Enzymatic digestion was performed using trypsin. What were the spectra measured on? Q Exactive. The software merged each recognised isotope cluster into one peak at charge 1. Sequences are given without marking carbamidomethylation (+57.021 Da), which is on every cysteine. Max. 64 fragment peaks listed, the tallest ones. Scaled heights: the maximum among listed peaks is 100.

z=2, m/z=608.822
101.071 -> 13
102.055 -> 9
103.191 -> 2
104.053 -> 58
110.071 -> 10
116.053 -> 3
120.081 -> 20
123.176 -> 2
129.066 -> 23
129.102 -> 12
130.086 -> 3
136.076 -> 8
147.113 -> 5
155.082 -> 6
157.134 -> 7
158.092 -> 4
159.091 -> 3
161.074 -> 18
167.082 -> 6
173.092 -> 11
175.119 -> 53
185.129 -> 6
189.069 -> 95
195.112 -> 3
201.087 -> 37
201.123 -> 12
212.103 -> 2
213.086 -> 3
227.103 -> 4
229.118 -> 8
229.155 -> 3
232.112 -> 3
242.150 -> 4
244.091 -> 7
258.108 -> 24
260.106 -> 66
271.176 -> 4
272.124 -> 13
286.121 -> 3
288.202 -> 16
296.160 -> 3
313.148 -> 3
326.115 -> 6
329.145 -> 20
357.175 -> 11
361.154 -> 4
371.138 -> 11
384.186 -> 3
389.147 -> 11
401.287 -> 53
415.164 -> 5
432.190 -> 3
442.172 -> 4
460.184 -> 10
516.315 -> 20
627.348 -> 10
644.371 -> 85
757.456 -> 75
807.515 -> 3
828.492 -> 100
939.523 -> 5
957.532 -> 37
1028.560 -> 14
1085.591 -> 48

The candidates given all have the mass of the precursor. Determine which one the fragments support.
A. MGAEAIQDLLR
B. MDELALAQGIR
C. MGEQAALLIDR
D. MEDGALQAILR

Candidate A. How many b and y ions match? 14 for A, 3 for B, 5 for C and 4 for D.

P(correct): 99%
What each peak is:
828.492  y7
189.069  b2
644.371  y5
757.456  y6
260.106  b3
104.053  M immonium
401.287  y3
175.119  y1
1085.591  y10
201.087  AE internal
957.532  y8
258.108  GAE internal
129.066  GA internal
329.145  GAEA internal
516.315  y4
161.074  a2
288.202  y2
1028.560  y9
272.124  AEA internal
101.071  Q immonium
201.123  DL-CO internal
173.092  AE-CO internal
371.138  b4-H2O
389.147  b4
357.175  IQD internal
627.348  y5-NH3
460.184  b5
102.055  E immonium
229.118  DL internal
157.134  AI-CO internal
244.091  QD internal
185.129  AI internal
939.523  y8-H2O
158.092  y1-NH3
361.154  a4
242.150  IQ internal
271.176  y2-NH3
442.172  b5-H2O
232.112  a3
432.190  a5